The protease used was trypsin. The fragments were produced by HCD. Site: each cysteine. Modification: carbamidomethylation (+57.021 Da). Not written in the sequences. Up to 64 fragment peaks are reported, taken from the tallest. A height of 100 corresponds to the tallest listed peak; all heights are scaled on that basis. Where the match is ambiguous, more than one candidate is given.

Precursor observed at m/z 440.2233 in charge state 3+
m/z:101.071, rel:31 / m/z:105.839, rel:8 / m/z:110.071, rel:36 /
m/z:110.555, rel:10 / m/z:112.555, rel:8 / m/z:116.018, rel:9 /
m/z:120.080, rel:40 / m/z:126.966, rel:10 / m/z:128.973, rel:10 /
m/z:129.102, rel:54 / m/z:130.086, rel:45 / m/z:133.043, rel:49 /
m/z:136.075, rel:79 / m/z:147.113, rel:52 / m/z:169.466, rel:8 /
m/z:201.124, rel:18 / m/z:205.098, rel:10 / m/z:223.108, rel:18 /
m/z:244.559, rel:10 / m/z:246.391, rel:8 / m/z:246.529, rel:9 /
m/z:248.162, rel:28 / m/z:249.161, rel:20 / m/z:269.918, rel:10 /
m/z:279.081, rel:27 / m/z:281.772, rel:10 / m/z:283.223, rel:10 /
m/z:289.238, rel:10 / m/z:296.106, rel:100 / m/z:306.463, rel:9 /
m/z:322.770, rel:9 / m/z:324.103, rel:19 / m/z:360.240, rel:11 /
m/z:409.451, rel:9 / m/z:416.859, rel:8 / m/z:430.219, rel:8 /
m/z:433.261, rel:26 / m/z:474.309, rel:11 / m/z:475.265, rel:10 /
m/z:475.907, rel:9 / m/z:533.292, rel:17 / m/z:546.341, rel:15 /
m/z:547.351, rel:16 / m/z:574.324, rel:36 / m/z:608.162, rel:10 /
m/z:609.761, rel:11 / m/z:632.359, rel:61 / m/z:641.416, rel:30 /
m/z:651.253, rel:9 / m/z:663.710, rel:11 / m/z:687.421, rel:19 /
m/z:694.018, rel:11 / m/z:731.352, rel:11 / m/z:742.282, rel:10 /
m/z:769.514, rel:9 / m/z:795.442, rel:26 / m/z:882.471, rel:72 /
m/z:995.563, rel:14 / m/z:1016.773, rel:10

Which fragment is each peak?
a(2) = 296.106, imm(Y) = 136.075, y(7) = 882.471, y(1)-18 = 129.102, y(1) = 147.113, a(1) = 133.043, y(1)-17 = 130.086, y(2) = 248.162, y(6) = 795.442, b(2) = 324.103, y(8) = 995.563

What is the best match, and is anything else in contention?
CYLSYVRETK
Conf.: 99%

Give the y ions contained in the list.
y1, y2, y6, y7 and y8.